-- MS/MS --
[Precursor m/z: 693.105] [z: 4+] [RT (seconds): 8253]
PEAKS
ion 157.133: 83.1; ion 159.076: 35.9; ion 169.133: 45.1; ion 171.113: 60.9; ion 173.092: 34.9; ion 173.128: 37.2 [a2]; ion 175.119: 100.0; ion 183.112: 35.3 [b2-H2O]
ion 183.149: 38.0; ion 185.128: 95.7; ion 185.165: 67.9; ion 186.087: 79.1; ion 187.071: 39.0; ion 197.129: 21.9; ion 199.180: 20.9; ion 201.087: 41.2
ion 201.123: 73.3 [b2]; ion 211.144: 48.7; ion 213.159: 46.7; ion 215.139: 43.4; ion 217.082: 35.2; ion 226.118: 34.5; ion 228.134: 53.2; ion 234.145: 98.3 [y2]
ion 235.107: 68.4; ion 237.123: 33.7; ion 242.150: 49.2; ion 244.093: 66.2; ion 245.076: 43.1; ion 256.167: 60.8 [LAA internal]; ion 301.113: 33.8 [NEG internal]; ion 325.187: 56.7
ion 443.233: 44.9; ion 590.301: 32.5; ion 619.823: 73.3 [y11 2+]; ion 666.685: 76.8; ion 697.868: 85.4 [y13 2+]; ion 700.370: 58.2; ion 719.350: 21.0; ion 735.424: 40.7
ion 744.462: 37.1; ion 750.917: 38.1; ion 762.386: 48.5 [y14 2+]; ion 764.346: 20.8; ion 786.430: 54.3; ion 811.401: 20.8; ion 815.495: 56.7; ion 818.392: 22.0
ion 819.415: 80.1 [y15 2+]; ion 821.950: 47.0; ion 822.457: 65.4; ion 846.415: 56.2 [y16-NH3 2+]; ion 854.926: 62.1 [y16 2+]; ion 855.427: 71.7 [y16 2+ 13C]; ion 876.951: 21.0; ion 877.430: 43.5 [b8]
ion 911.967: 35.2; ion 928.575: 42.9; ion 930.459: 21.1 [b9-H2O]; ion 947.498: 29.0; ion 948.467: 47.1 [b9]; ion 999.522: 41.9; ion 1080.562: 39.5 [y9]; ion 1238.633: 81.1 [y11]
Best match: LSTDEFLAALANEGVSAETVRDFVSK
Confidence: probable
Formula: C121H193N31O43
Cleavages seen: 10 of 25
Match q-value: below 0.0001
Protein: Parvulin-like PPIase (SPO2456, Q5LQN2)
Position in protein: 111-136
Order not fixed by the main ion series: L1-S2, T3-A8, G14-V15, S16-A17, E18-V24, S25-K26

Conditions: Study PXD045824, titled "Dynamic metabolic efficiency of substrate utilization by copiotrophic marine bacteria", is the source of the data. The study covers Alteromonas macleodii and Ruegeria pomeroyi DSS-3. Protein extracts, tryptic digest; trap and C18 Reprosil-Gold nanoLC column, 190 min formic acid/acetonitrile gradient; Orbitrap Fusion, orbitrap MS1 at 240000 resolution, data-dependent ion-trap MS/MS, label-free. Sample conditions: strain: DSS-3; material: cells; medium: glucose + acetate. Peptides were generated by digestion with trypsin. Which instrument? Orbitrap Fusion.